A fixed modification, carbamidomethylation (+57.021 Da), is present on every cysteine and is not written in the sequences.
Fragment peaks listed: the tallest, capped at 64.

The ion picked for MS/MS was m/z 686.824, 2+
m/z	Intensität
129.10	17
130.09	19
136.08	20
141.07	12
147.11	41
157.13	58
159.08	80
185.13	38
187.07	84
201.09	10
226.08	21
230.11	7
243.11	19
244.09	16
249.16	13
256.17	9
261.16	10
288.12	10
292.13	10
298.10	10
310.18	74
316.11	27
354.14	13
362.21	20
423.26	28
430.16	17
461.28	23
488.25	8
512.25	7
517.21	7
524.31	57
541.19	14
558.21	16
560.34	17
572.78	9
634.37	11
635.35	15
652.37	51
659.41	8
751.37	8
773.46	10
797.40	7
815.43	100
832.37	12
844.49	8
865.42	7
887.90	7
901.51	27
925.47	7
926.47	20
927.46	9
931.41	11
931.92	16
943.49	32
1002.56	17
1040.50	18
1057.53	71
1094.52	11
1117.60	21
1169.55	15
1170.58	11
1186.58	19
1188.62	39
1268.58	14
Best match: DAENQYQTLYK 0.99
Formula: C60H89N15O22; Monoisotopic mass: 1371.6307 Da; Backbone bonds with an ion: 9 of 10; Protein's organism: Homo sapiens; Observed mass: 1371.633 Da; Stretches of unproven order: D1-A2
Marked peaks: y(1) (147.11); y(2) (310.18); y(3) (423.26); y(4) (524.31); y(5) (652.37); y(6) (815.43); y(7) (943.49); y(8) (1057.53); y(9) (1186.58); b(2) (187.07); b(3) (316.11); b(4) (430.16); b(5) (558.21); y(1)-18 (129.10); y(1)-17 (130.09); y(7)-18 (925.47); y(7)-17 (926.47); y(8)-17 (1040.50); y(9)-17 (1169.55); b(3)-18 (298.10); b(5)-17 (541.19); a(2) (159.08); a(3) (288.12); internal AE (201.09); internal EN-18 (226.08); internal QT (230.11); internal NQ (243.11); internal EN (244.09); internal QY (292.13); imm Y (136.08)

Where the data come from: Taxonomy: Homo sapiens. MS2 fragmentation method: HCD.